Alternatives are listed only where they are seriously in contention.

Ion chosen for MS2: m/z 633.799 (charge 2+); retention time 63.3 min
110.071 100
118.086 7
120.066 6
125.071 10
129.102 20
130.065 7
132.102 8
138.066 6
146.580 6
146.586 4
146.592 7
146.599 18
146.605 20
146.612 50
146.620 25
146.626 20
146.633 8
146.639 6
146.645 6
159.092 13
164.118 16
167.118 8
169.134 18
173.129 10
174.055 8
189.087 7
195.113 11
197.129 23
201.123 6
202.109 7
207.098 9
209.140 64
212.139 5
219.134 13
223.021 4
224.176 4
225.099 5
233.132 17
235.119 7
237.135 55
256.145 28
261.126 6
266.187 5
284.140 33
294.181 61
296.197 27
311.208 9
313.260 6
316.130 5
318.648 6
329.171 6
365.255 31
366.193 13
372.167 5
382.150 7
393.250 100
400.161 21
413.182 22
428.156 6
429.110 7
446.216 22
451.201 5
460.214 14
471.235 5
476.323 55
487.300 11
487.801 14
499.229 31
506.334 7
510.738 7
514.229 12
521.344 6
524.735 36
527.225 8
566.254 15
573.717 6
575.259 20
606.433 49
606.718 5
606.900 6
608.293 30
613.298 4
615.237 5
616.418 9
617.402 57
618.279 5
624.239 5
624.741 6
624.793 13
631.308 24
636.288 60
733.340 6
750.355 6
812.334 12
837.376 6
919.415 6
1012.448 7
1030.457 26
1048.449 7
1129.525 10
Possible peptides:
1) HVFDHPWETV 99%
Share of listed intensity explained: 39%
Source protein: PRELI domain containing protein 3B (PRELID3B, Q9Y3B1)
Residues: 8-17
Protein's organism: Homo sapiens
Order taken from the database: F3-D4
Fragment ions: 110.071 imm H | 118.086 y1 | 159.092 imm W | 201.123 y2-H2O | 209.140 a2 | 219.134 y2 | 237.135 b2 | 318.648 b5^2+ | 366.193 b3-H2O | 400.161 FDH internal | 413.182 PWE internal | 460.214 b7^2+ | 471.235 a4 | 499.229 b4 | 514.229 PWET internal | 524.735 b8^2+ | 566.254 b9-H2O^2+ | 575.259 b9^2+ | 608.293 a5 | 613.298 y5-H2O | 618.279 b5-H2O | 624.793 precursor-H2O^2+ | 631.308 y5 | 636.288 b5 | 733.340 b6 | 750.355 y6-H2O | 919.415 b7 | 1012.448 y8-H2O | 1030.457 y8 | 1129.525 y9

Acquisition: Species: Homo sapiens. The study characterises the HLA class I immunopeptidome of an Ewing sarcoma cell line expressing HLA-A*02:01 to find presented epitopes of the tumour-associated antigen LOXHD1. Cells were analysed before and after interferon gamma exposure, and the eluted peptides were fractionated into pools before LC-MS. Sample conditions: run type: fraction series; strain: SK-N-MC expressing HLA-A*02:01; material: cells; health: Ewing sarcoma; treatment: interferon gamma; dose: 100 IU/mL; time: 24 h; extract: HLA class I peptides (bb7.2 immunoprecipitation); fraction: 1. Enzyme field: none; sample not digested. Instrument: Orbitrap Fusion; fragmentation: HCD.